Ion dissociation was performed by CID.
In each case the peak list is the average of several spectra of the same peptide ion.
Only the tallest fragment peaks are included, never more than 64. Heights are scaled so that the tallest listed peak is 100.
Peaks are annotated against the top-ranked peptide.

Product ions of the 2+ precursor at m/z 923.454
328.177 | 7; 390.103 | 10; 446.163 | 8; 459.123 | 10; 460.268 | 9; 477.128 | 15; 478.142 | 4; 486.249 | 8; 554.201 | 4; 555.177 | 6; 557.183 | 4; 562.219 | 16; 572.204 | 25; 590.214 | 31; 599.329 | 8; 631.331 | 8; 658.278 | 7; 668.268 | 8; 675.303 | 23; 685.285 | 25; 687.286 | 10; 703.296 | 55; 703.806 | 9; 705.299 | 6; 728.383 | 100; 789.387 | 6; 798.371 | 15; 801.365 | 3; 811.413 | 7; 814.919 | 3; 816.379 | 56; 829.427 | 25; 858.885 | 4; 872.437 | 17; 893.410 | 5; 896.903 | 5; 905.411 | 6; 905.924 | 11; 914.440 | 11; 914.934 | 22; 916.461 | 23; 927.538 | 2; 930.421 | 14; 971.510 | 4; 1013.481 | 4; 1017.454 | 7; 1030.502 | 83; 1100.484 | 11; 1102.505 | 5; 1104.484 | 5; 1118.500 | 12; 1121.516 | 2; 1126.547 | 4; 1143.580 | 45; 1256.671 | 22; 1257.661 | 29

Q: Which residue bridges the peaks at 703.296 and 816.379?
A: Here the gap is 113.083, a match for leucine or isoleucine (L/I) with its residue mass of 113.084.

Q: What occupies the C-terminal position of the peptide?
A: Lysine, i.e. K.

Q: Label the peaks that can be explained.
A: 460.268 y4; 631.331 y6 +GN; 728.383 y7 +P; 829.427 y8 +T; 916.461 y9 +S; 1030.502 y10 +N; 1143.580 y11 +I; 1256.671 y12 +L; 814.919 y16++; 390.103 b4; 477.128 b5 +S; 590.214 b6 +I; 703.296 b7 +L; 816.379 b8 +I; 930.421 b9 +N; 1017.454 b10 +S; 1118.500 b11 +T; 811.413 y8-H2O; 1013.481 y10-NH3; 1126.547 y11-NH3; 459.123 b5-H2O; 572.204 b6-H2O; 685.285 b7-H2O; 798.371 b8-H2O; 1100.484 b11-H2O; 562.219 a6; 675.303 a7; 914.440 p-H2O++; 914.934 p-NH3++; 1257.661 y12 isotope

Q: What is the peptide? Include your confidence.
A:
1. GC[Carbamidomethyl]DGSILINSTPGNLAEK (confident, 99%)